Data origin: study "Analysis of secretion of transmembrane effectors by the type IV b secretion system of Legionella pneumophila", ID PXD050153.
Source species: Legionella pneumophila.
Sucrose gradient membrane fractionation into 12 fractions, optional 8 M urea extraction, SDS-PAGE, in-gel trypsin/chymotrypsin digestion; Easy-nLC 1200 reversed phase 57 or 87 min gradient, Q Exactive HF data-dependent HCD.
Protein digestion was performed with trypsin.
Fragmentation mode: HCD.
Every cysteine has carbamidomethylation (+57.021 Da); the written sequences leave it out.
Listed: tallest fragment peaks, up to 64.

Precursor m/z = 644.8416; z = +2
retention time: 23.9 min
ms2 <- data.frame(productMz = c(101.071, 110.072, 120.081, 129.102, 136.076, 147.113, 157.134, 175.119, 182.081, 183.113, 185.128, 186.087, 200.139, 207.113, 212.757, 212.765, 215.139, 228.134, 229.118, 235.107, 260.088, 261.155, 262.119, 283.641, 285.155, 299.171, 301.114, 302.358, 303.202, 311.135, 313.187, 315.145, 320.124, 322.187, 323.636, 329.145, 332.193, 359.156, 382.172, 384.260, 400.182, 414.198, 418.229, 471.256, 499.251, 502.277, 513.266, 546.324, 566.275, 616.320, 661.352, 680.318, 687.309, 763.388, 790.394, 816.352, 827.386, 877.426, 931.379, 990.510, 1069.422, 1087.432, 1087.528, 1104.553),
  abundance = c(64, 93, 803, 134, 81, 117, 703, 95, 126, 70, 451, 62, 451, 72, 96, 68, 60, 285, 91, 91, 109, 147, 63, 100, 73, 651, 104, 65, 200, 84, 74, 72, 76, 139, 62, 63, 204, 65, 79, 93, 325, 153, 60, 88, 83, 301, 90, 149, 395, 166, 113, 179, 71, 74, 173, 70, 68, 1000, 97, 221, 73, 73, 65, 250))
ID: ALNISEDTLANK [0.99]
Chemical formula: C54H93N15O21; Calculated monoisotopic mass: 1287.6670 Da; Precursor error: +1.2 ppm; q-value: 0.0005; Termini: one end was not made by the enzyme; Order taken from the database: A1-L2, T8-L9
Annotation:
- y1-18, 129.10
- y1, 147.11
- a2, 157.13
- b2, 185.13
- y2, 261.16
- b3, 299.17
- y3, 332.19
- y5, 546.32
- y6, 661.35
- y7, 790.39
- b8-17, 827.39
- y8, 877.43
- y9, 990.51
- y10-17, 1087.53
- y10, 1104.55